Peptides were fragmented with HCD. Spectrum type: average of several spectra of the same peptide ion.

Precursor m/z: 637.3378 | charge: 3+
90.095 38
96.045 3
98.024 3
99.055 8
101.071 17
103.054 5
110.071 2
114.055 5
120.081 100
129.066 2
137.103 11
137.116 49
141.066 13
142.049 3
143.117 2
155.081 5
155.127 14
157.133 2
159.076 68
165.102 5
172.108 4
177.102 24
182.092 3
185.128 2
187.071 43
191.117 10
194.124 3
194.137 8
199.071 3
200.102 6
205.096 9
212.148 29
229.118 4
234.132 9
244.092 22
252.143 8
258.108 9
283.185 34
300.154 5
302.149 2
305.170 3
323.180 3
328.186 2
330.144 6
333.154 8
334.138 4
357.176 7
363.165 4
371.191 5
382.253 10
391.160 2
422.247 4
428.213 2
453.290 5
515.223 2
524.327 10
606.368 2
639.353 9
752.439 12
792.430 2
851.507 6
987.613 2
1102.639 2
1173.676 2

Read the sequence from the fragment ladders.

Precursor neutral mass is 1908.992 Da (m/z 637.3378, charge state 3+).

The y ladder begins at 19.018 (water plus a proton) and is read from the C-terminus:
y1 155.127: +136.109 = K(+8.01)
y2 212.148: +57.021 = G
y3 283.185: +71.037 = A
y4 382.253: +99.068 = V
y5 453.290: +71.037 = A
y6 524.327: +71.037 = A
y7 639.353: +115.026 = D
y8 752.439: +113.086 = L/I
y9 851.507: +99.068 = V
y10 987.613: +136.106 = K(+8.01)
y11 1102.639: +115.026 = D
y12 1173.676: +71.037 = A
From: last y ion; to: whole peptide (MH+); difference: 736.32 = an unread stretch

b series from the N-terminal end, starting value H+ (1.007):
b ion 187.071: +186.064 = maybe W, or A + D, or E + G; order not shown
b ion 244.092: +57.021 = G
b ion 391.160: +147.068 = F

Between the cleavages of b 391.160 and y 1173.676, by the precursor mass: 346.17 = an unread stretch

Result: {186.064}GF{346.17}ADK(+8.01)VLDAAVAGK(+8.01), incomplete where a mass is shown. Any L could be I.

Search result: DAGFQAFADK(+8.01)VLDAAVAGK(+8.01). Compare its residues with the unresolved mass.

DA weighs 186.064, for the gap of 186.064.
QAF weighs 346.164, for the gap of 346.17.
Whole peptide: calculated 1908.992 Da, measured 1908.992.

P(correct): 0.99
Fragment matches: 101.071 [Imm-Q]; 120.081 [Imm-F]; 129.066 [internal AG]; 137.116 [y1-H2O]; 155.127 [y1]; 159.076 [a2]; 172.108 [internal QA-CO]; 177.102 [internal GF-CO]; 187.071 [b2]; 194.137 [y2-H2O]; 200.102 [internal QA]; 205.096 [internal GF]; 212.148 [y2]; 229.118 [internal LD]; 244.092 [b3]; 252.143 [internal DK(+8.01)]; 258.108 [internal DAA]; 283.185 [y3]; 300.154 [internal LDA]; 323.180 [internal ADK(+8.01)]; 328.186 [internal VLD]; 333.154 [internal GFQ]; 334.138 [internal FAD]; 357.176 [internal DAAV]; 363.165 [a4]; 371.191 [internal LDAA]; 382.253 [y4]; 391.160 [b4]; 422.247 [internal ADK(+8.01)V]; 453.290 [y5]; 524.327 [y6]; 639.353 [y7]; 752.439 [y8]; 851.507 [y9]; 987.613 [y10]; 1102.639 [y11]; 1173.676 [y12]